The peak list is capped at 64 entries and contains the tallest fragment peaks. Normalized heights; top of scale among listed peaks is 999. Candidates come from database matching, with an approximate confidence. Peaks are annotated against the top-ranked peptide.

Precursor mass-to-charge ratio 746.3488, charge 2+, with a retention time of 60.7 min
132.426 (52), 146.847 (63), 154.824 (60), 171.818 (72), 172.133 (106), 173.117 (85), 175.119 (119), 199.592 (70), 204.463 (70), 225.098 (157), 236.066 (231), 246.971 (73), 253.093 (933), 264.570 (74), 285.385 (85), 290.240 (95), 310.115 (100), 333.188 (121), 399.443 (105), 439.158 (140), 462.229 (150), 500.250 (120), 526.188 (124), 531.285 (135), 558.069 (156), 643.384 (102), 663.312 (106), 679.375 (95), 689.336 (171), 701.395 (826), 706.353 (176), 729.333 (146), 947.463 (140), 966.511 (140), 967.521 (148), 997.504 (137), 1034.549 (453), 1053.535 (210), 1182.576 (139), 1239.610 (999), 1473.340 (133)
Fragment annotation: y1 at 175.119, y3 at 333.188, y4 at 462.229, y6 at 706.353, y8 at 966.511, y9 at 1053.535, y10 at 1182.576, y11 at 1239.610, b2 at 253.093, b3 at 310.115, b4 at 439.158, b5 at 526.188, y6-NH3 at 689.336, a2 at 225.098, y8 isotope at 967.521
Best hit: DHGESFLMLETGR
Confidence: almost certain
Alternatives: -
Mods: none
Molecular formula: C63H98N18O22S
Monoisotopic mass: 1490.6824 Da
Intensity explained: 50%
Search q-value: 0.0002
Source protein: Amino acid ABC transporter substrate-binding protein (THSYN_10905, A0A2K8U749)
Observed mass: 1490.683 Da
Stretches of unproven order: D1-H2, F6-L7, M8-L9, T11-G12

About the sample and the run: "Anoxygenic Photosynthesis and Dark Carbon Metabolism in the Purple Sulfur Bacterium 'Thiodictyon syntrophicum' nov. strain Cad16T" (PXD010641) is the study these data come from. Sample organism: Candidatus Thiodictyon syntrophicum str. Cad16. Sample details: strain: Cad16T; genome: GCA_002813775.1; material: cells from in situ dialysis bag culture; medium: autotrophic Pfennig's medium II; setting: Lake Cadagno chemocline, in situ. Peptides were produced with trypsin as the protease. Acquisition: HCD on Q Exactive.